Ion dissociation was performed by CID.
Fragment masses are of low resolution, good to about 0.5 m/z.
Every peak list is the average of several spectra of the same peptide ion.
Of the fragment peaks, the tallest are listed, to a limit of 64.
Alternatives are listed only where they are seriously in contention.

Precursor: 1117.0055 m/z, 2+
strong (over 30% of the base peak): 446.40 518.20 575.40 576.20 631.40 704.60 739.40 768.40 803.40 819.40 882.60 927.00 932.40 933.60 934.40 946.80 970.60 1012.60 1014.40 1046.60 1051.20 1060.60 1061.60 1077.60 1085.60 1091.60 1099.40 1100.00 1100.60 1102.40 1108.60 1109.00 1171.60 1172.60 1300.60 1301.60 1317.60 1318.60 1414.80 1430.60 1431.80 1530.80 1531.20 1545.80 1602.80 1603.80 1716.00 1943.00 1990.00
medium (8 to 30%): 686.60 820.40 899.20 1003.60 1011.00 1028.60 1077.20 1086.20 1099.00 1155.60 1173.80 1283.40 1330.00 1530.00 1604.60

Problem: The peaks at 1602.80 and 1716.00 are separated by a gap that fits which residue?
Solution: The separation is 113.20, consistent with leucine or isoleucine (L/I) at residue mass 113.08.

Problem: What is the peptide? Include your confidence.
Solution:
1. M(ox)QQNIGDLEQQLDEEEAAR	0.99

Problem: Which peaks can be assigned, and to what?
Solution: 446.40 [y4], 575.40 [y5], 704.60 [y6], 819.40 [y7], 932.40 [y8], 1060.60 [y9], 1317.60 [y11], 1430.60 [y12], 1545.80 [y13], 1602.80 [y14], 1716.00 [y15], 518.20 [b4], 631.40 [b5], 803.40 [b7], 1301.60 [b11], 1414.80 [b12], 1530.00 [b13], 1028.60 [b9-17], 1155.60 [b10-18], 1283.40 [b11-18], 820.40 [y7 13C], 933.60 [y8 13C], 1061.60 [y9 13C], 1318.60 [y11 13C], 1603.80 [y14 13C]